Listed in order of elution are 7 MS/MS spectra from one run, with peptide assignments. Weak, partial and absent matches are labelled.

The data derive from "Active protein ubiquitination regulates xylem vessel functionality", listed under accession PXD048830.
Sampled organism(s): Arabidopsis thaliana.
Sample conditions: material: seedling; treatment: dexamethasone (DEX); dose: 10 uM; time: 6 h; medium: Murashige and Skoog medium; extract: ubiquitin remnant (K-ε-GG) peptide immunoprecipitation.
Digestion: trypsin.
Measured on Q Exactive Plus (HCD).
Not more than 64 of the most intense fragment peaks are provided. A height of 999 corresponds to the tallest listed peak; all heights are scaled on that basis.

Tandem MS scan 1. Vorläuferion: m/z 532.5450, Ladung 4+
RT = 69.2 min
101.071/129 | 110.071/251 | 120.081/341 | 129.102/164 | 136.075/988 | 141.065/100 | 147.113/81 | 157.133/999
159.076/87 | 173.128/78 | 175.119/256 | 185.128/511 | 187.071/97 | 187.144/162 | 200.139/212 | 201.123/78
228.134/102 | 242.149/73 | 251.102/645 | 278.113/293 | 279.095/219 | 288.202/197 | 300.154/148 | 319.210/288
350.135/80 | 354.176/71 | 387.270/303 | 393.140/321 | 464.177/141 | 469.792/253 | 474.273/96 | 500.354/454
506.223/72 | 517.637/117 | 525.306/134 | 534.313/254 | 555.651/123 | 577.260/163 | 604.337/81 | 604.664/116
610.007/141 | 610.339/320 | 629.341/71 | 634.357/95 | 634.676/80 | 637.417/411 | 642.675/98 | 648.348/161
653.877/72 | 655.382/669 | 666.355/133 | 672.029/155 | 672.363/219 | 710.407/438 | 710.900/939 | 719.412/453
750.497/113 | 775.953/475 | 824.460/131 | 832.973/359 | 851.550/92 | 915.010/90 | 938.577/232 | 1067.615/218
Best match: LADYNIQK[GG]ESTLHLVLR (50%); else LADYNIQK[GG]ESTLHLVIR (50%)
The sequence fits with Ile and with Leu.
Interpreted peaks for the leading candidate: 175.119 y1 +R; 288.202 y2 +L; 387.270 y3 +V; 500.354 y4 +L; 637.417 y5 +H; 319.210 y5^2; 750.497 y6 +L; 851.550 y7 +T; 938.577 y8 +S; 469.792 y8^2; 1067.615 y9 +E; 534.313 y9^2; 655.382 y10^2 +K[GG]; 719.412 y11^2 +Q; 775.953 y12^2 +I; 517.637 y12^3; 832.973 y13^2 +N; 555.651 y13^3; 610.007 y14^3 +Y; 648.348 y15^3 +D; 672.029 y16^3 +A; 185.128 b2 +LA; 300.154 b3 +D; 577.260 b5 +YN; 525.306 y9-H2O^2; 710.407 y11-H2O^2; 710.900 y11-NH3^2; 824.460 y13-NH3^2; 157.133 a2; 159.076 int AD-CO; 187.071 int AD; 200.139 int NI-CO; 228.134 int NI; 242.149 int IQ; 251.102 int DY-CO; 278.113 int YN; 279.095 int DY; 350.135 int ADY; 393.140 int DYN; 464.177 int ADYN; 506.223 int DYNI; 101.071 Imm-Q; 110.071 Imm-H; 136.075 Imm-Y; 672.363 y16^3 M+1

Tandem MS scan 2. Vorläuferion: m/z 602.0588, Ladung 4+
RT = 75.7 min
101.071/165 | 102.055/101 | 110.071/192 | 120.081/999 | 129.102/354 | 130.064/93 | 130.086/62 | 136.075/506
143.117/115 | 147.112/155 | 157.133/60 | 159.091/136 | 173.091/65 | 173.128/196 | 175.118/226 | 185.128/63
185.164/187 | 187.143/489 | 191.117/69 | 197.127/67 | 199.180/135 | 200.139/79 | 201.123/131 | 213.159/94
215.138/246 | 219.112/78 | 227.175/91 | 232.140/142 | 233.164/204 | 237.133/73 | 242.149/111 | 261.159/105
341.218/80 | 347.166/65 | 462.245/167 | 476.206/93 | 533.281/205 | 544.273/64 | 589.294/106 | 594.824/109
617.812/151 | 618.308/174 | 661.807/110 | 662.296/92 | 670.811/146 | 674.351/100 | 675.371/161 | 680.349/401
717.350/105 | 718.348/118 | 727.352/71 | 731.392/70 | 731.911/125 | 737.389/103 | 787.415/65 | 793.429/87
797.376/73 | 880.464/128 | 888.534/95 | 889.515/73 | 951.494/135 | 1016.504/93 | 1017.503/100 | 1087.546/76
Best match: VHQK[GG]GGETSTNSIASIFAWTR selected as M+1 (90%)
Interpreted peaks: 175.118 y1 +R; 462.245 y3 +WT; 533.281 y4 +A; 680.349 y5 +F; 793.429 y6 +I; 880.464 y7 +S; 951.494 y8 +A; 237.133 b2 +VH; 670.811 b12^2; 727.352 b13^2 +I; 661.807 b12-H2O^2; 662.296 b12-NH3^2; 718.348 b13-H2O^2; 797.376 b15-H2O^2; 101.071 Imm-Q; 102.055 Imm-E; 110.071 Imm-H; 120.081 Imm-F; 159.091 Imm-W

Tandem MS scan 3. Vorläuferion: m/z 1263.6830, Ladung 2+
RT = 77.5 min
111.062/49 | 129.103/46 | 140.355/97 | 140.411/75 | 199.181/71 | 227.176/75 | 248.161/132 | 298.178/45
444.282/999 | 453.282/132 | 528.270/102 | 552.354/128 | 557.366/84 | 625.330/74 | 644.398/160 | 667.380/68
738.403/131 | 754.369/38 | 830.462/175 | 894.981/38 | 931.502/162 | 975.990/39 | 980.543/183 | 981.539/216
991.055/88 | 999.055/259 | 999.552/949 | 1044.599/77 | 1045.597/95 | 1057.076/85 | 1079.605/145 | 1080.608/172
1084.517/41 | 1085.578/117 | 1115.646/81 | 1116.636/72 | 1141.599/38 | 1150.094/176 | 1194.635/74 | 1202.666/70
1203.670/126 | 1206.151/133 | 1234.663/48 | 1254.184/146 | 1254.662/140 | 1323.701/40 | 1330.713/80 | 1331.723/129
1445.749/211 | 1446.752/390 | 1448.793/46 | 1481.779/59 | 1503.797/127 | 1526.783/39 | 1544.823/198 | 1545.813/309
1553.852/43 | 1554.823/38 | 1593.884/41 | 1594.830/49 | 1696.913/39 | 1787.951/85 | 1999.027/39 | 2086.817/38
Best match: LLEGDPLK[GG]VDQSALTGESLPVTK selected as M+2 (80%); else LLEGDPLK[GG]VDQ[Deamidated]SALTGESLPVTK selected as M+1 (20%)
Deamidation and a 13C precursor both add about 1 Da.
Interpreted peaks for the leading candidate: 248.161 y2 +TK; 444.282 y4 +PV; 557.366 y5 +L; 644.398 y6 +S; 830.462 y8 +GE; 931.502 y9 +T; 1044.599 y10 +L; 1115.646 y11 +A; 1202.666 y12 +S; 1330.713 y13 +Q; 1445.749 y14 +D; 1544.823 y15 +V; 999.055 y18^2 +PLK[GG]; 1206.151 y22^2; 227.176 b2 +LL; 528.270 b5 +EGD; 625.330 b6 +P; 738.403 b7 +L; 980.543 b8 +K[GG]; 1079.605 b9 +V; 1194.635 b10 +D; 129.103 y1-H2O; 975.990 b18-NH3^2; 199.181 a2; 1254.184 parent-NH3^2; 298.178 int SLP; 453.282 int PLK[GG]; 552.354 int PLK[GG]V; 667.380 int PLK[GG]VD; 981.539 b8 M+1; 999.552 y18^2 M+1; 1045.597 y10 M+1; 1080.608 b9 M+1; 1203.670 y12 M+1; 1331.723 y13 M+1; 1446.752 y14 M+1; 1545.813 y15 M+1

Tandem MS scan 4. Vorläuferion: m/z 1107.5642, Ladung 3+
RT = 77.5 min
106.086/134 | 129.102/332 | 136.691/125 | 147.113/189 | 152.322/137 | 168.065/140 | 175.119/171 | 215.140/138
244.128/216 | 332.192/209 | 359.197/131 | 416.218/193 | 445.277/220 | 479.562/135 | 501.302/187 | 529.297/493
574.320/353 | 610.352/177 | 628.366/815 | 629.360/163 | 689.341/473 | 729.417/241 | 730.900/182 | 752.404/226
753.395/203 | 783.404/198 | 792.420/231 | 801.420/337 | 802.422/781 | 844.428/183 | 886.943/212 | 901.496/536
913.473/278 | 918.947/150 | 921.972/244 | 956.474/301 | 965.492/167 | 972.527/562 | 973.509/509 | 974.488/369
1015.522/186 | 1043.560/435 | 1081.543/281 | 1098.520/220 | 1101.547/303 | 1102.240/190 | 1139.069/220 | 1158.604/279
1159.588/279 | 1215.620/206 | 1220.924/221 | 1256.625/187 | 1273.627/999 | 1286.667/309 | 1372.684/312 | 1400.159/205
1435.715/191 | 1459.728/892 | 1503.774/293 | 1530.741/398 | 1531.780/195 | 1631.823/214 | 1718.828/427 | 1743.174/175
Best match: KDATIVTDEK[GG]ATTLSTASVDDAAVIDELNAK selected as M+1 (99%)
Interpreted peaks: 147.113 y1 +K; 332.192 y3 +NA; 445.277 y4 +L; 574.320 y5 +E; 689.341 y6 +D; 802.422 y7 +I; 901.496 y8 +V; 972.527 y9 +A; 1043.560 y10 +A; 1158.604 y11 +D; 1273.627 y12 +D; 1372.684 y13 +V; 1459.728 y14 +S; 1530.741 y15 +A; 1631.823 y16 +T; 1718.828 y17 +S; 244.128 b2 +KD; 416.218 b4 +AT; 529.297 b5 +I; 628.366 b6 +V; 729.417 b7 +T; 844.428 b8 +D; 1215.620 b10 +EK[GG]; 1286.667 b11 +A; 801.420 b14^2 +TTL; 974.488 b18^2; 1081.543 b20^2 +VD; 1139.069 b21^2 +D; 129.102 y1-H2O; 1256.625 y12-NH3; 610.352 b6-H2O; 956.474 b9-NH3; 792.420 b14-H2O^2; 886.943 b16-NH3^2; 921.972 b17-H2O^2; 965.492 b18-H2O^2; 1015.522 b19-NH3^2; 501.302 a5; 1101.547 parent-NH3^3; 215.140 int TI

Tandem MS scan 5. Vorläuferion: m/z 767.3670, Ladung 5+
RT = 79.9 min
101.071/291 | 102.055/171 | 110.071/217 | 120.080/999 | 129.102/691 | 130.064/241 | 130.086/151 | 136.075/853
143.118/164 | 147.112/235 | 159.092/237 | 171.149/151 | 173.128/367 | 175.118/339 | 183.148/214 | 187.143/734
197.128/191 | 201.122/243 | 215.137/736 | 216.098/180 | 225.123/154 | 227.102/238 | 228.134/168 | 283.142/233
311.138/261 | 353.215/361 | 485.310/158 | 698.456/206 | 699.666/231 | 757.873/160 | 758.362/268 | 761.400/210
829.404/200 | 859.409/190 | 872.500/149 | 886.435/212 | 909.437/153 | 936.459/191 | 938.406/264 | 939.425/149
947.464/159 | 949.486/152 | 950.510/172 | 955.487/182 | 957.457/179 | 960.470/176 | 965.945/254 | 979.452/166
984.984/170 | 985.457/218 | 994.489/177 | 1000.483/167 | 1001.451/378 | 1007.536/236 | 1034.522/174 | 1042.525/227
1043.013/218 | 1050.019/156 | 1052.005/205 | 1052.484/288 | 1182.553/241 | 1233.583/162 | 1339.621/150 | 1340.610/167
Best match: WFDTNYHYIVPELGPEVNFSYASHK[GG]AVNEYK selected as M+1 (20%); else WFDTNYHYIVPELGPEVNFSYASHKAVNEYK[GG] selected as M+1 (10%)
Localization is not certain.
Interpreted peaks for the leading candidate: 147.112 y1 +K; 829.404 y13^2; 886.435 y14^2 +N; 1000.483 y16^2 +EV; 699.666 y17^3 +P; 1339.621 b10; 129.102 y1-H2O; 130.086 y1-NH3; 859.409 b14-H2O^2; 102.055 Imm-E; 110.071 Imm-H; 120.080 Imm-F; 136.075 Imm-Y; 159.092 Imm-W

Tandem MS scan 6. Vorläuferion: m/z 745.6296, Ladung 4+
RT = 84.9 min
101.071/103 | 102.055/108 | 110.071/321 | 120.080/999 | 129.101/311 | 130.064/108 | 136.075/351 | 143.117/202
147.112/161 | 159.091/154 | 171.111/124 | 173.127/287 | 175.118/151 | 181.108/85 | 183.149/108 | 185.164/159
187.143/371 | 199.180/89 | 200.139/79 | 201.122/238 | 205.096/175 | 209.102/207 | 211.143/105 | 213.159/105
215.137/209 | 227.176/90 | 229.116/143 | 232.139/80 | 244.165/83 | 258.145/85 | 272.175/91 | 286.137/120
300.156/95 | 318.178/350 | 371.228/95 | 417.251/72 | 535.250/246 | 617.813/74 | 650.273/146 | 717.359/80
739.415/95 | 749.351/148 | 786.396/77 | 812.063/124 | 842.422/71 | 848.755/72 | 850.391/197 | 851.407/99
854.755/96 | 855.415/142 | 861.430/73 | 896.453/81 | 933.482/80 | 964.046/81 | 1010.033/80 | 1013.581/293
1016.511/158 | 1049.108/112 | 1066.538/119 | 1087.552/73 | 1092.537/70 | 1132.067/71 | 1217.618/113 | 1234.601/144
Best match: FGIVEGLMTTVHSITATQK[GG]TVDGPSM[Oxidation]K selected as M+1 (90%)
Interpreted peaks: 147.112 y1 +K; 535.250 y5; 650.273 y6 +D; 749.351 y7 +V; 850.391 y8 +T; 1092.537 y9 +K[GG]; 1066.538 y19^2; 1132.067 y20^2 +M; 854.755 y23^3 +EGL; 205.096 b2 +FG; 318.178 b3 +I; 417.251 b4 +V; 129.101 y1-H2O; 786.396 y8-CH4SO; 286.137 int VEG; 300.156 int EGL; 101.071 Imm-Q; 102.055 Imm-E; 110.071 Imm-H; 120.080 Imm-F

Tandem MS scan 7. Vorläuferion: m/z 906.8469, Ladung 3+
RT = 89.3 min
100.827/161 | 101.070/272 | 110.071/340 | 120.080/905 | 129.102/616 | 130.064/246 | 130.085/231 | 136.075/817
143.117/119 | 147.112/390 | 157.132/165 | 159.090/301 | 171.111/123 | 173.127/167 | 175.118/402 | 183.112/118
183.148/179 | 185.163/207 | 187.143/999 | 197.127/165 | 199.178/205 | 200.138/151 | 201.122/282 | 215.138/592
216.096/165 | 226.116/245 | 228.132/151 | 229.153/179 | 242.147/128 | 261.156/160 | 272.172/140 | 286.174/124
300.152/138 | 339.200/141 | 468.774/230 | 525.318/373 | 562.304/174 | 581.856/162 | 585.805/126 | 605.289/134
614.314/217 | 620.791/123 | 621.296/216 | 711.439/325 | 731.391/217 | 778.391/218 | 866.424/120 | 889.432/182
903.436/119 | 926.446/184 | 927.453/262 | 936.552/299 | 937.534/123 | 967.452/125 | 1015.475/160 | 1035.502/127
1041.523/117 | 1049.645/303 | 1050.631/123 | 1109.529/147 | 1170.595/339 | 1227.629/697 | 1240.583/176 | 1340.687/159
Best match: KLQDILPQIISQLGPDNLDNLKK[GG] selected as M+1 (80%); else KLQDILPQIISQLGPDNLDNLK[GG]K selected as M+1 (10%)
Localization is not certain.
Interpreted peaks for the leading candidate: 261.156 y1 +K[GG]; 731.391 y5; 1170.595 y9; 585.805 y9^2; 1227.629 y10 +G; 614.314 y10^2; 1340.687 y11 +L; 778.391 y13^2 +SQ; 711.439 b6; 936.552 b8 +PQ; 468.774 b8^2; 1049.645 b9 +I; 525.318 b9^2; 581.856 b10^2 +I; 937.534 b17^2; 339.200 int LPQ; 101.070 Imm-Q